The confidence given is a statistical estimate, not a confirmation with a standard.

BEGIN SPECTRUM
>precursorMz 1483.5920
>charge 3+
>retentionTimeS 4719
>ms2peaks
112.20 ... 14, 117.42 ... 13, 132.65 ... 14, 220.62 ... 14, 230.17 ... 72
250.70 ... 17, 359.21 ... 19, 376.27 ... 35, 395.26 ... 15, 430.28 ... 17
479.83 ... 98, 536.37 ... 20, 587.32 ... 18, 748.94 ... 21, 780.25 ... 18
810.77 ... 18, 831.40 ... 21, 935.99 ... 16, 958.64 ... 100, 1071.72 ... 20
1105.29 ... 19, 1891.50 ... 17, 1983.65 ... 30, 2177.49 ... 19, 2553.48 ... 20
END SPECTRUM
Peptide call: [TMT6plex]-EVEEDS[Phospho]EDEEMS[Phospho]EDEEDDS[Phospho]S[Phospho]GEEVVIPQK[TMT6plex]K[TMT6plex]
Certainty: possible, 50%
Neutral mass: 4447.754 Da
Marked peaks:
230.17: whole tag
359.21: b_1
376.27: y_1
430.28: a_2
479.83: y_4^2
536.37: y_5^2
587.32: b_3
831.40: b_5
958.64: y_4
1071.72: y_5

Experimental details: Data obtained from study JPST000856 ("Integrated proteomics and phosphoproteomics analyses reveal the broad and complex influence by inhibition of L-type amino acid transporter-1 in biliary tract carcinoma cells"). The sample was sourced from Homo sapiens. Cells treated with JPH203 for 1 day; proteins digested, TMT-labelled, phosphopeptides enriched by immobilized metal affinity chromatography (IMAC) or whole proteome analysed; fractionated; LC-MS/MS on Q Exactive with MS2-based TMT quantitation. Recorded for this sample: strain: KKU-055; material: biliary tract cancer cells; extract: IMAC phosphopeptide enrichment. Digestion was done with trypsin. The mass spectrometer was Q Exactive.